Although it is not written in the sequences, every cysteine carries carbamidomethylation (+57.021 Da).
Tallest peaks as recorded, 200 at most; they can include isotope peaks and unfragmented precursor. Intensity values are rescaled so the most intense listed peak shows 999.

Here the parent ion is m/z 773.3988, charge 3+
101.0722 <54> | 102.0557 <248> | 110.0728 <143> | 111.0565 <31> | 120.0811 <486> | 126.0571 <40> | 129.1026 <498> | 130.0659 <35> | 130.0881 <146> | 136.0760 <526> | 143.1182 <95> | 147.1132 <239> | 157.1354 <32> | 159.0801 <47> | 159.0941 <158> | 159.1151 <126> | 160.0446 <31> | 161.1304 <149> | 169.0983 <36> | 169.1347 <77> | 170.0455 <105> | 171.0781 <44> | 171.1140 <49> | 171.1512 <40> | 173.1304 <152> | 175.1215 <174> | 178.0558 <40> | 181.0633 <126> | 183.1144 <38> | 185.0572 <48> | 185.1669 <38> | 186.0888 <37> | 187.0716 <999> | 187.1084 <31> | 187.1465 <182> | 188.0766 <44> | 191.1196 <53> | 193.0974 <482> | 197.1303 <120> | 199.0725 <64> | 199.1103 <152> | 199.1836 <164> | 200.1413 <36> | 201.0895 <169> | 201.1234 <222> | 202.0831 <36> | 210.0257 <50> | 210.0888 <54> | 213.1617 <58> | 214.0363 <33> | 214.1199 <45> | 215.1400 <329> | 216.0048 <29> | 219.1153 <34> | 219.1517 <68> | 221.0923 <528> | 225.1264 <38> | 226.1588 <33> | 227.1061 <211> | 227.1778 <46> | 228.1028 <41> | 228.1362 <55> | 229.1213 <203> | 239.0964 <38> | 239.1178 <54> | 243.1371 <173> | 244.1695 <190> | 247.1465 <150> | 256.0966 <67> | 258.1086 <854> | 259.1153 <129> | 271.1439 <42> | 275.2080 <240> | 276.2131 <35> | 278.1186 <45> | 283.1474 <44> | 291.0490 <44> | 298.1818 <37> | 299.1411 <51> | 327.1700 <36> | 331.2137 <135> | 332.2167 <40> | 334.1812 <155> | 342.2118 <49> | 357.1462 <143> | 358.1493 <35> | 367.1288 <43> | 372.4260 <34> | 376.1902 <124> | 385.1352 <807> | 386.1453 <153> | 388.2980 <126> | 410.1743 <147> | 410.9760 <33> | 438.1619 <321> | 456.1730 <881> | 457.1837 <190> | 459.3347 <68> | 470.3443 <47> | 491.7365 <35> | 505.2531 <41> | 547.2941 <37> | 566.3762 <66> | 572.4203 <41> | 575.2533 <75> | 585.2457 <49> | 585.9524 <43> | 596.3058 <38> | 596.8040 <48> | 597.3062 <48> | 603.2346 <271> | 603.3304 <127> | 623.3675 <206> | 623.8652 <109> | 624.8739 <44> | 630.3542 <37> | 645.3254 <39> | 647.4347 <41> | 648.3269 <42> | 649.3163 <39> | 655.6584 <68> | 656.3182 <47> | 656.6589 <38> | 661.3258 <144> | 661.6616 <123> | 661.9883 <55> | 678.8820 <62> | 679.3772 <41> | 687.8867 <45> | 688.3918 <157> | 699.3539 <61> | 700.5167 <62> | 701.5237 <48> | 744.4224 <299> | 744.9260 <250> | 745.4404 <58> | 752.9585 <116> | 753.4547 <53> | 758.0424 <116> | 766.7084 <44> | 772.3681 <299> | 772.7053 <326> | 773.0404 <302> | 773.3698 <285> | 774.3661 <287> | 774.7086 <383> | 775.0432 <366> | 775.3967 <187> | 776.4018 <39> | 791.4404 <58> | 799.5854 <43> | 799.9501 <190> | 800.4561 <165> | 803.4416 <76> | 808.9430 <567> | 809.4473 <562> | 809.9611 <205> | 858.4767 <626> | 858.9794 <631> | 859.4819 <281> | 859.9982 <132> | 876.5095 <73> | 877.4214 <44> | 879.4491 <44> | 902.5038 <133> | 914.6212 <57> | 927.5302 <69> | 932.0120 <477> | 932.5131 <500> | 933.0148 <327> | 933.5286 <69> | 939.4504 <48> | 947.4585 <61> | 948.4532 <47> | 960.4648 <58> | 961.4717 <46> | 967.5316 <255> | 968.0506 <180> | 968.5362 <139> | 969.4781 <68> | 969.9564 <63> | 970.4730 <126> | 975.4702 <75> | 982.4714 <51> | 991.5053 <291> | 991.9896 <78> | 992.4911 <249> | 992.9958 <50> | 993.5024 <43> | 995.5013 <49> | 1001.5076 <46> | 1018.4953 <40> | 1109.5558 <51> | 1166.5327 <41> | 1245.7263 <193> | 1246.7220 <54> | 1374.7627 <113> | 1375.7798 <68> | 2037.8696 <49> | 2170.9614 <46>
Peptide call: [Gln->pyro-Glu]-QSGEAFVELESEDDVKLALKK (high)
Mods: cyclisation to pyroglutamate on the N-terminus
Chemical formula: C102H164N24O37
Calculated mass: 2317.1689 Da
Explained intensity: 42%
Source protein: Heterogeneous nuclear ribonucleoprotein F (Hnrnpf, Q9Z2X1)
Protein positions: 53-73
Precursor neutral mass: 2317.175 Da
Order not shown by the fragments: Q1-S2, S11-D13
Annotated peaks: Q immonium 101.0722, E immonium 102.0557, F immonium 120.0811, y1-H2O 129.1026, y1-NH3 130.0881, y1 147.1132, a2 171.0781, b2-H2O 181.0633, b2 199.0725, a3 228.1028, b3 256.0966, GEA internal 258.1086, y2 275.2080, y2 13C 276.2131, b4-H2O 367.1288, FVE internal 376.1902, b4 385.1352, y3 388.2980, b5-H2O 438.1619, b5 456.1730, y4 459.3347, y5 572.4203, b6 603.2346, y11 2+ 623.3675, y11 2+ 13C 623.8652, y12-H2O 2+ 678.8820, y12 2+ 687.8867, y6 700.5167, y6 13C 701.5237, y13 2+ 744.4224, y13 2+ 13C 744.9260, y7 799.5854, y14-H2O 2+ 799.9501, y14-H2O 2+ 13C 800.4561, y14 2+ 808.9430, y14 2+ 13C 809.4473, y15 2+ 858.4767, y15 2+ 13C 858.9794, y15 2+ 13C2 859.4819, y8 914.6212, y16 2+ 932.0120, y16 2+ 13C 932.5131, y16 2+ 13C2 933.0148, y17 2+ 967.5316, y11 1245.7263, y11 13C 1246.7220, y12 1374.7627

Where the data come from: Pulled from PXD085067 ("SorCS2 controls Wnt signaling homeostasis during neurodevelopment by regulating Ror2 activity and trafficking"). The sample originates from Mus musculus. Sample details: extract: Ror2 immunoprecipitation; treatment: vehicle; method: nanoLC-MS/MS, Q Exactive, data-dependent HCD. Peptides were generated by digestion with trypsin.